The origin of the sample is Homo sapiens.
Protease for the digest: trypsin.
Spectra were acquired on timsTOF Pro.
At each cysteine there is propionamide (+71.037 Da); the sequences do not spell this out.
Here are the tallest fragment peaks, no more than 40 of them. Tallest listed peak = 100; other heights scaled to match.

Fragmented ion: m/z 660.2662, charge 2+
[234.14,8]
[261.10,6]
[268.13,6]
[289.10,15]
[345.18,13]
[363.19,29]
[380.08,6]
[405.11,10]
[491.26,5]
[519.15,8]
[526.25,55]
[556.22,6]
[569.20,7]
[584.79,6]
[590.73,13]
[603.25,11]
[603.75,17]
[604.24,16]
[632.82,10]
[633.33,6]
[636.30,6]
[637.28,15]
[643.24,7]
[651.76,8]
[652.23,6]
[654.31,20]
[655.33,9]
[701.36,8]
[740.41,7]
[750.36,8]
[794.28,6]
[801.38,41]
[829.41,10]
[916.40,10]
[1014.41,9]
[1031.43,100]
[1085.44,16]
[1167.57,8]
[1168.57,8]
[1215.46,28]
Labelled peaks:
  234.14 y2
  363.19 y3
  526.25 y4
  654.31 y5
  801.38 y6
  916.40 y7
  1031.43 y8
  603.25 y9^2+
  289.10 b2
  519.15 b4
  794.28 b6
  345.18 y3-H2O
  636.30 y5-H2O
  637.28 y5-NH3
  1014.41 y8-NH3
  261.10 a2
  651.76 precursor-NH3^2+
  405.11 internal CN[+0.9840]D
Leading candidate: NCN[+0.9840]DFQYESK
How sure: 98%
Calculated mass: 1318.5136 Da
Precursor mass error: +3.2 ppm
Matched intensity: 63%
Cleavages seen: 8 of 9
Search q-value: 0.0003
Protein match: 14-3-3 protein eta (YWHAH, Q04917)
Organism: Homo sapiens
Measured neutral mass: 1318.518 Da
Residues whose order the peaks leave open: S9-K10